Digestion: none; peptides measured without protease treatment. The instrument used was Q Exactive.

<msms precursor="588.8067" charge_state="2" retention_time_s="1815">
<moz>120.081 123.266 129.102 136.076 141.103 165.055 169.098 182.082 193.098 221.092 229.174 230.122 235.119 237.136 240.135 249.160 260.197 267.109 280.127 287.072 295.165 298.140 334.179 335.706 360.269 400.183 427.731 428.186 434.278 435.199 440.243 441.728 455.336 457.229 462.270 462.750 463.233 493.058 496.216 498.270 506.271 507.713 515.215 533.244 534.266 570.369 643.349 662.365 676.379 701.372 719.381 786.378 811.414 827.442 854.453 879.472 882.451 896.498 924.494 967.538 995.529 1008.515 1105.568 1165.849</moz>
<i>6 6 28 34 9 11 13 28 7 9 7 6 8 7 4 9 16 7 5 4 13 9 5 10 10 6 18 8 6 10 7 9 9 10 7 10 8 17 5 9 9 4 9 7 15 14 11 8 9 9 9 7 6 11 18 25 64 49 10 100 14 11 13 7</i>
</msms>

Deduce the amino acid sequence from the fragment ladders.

Precursor (2+) at m/z 588.8067: neutral mass 1175.599 Da.

Here is the y series, read from the C-terminus and starting from water plus a proton (19.018):
y1 182.082: +163.064 = Y
y2 295.165: +113.083 = L/I
y 643.349: +348.184 = a gap that this step does not resolve
y 879.472: +236.123 = a gap that could be H + V
y 1008.515: +129.043 = E
y 1105.568: +97.053 = P
Last y ion to MH+: 71.04 = A

The b series goes from the N-terminus, and its starting value is a proton (1.007):
b2 169.098: +168.091 = a gap that could be A + P
b3 298.140: +129.042 = E
b4 435.199: +137.059 = H
b5 534.266: +99.067 = V
b6 662.365: +128.099 = K
b7 719.381: +57.016 = G
b8 882.451: +163.070 = Y
b9 995.529: +113.078 = L/I
MH+ minus water minus the last b ion: 163.07 = Y

The assignment is APEHVKGYIY, and calculation gives its mass as 1175.598 Da. Note that the steps do not separate L from I.

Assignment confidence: 99%
Annotation: y1 at 182.082; y2 at 295.165; y5 at 643.349; y7 at 879.472; y7++ at 440.243; y8 at 1008.515; y9 at 1105.568; b2 at 169.098; b3 at 298.140; b4 at 435.199; b5 at 534.266; b6 at 662.365; b7 at 719.381; b8 at 882.451; b8++ at 441.728; b9 at 995.529; b9++ at 498.270; b3-H2O at 280.127; b7-H2O at 701.372; a2 at 141.103; a5 at 506.271; a8 at 854.453; a9 at 967.538; internal GYI at 334.179; internal KGYI at 462.270; internal PEHV at 463.233; imm Y at 136.076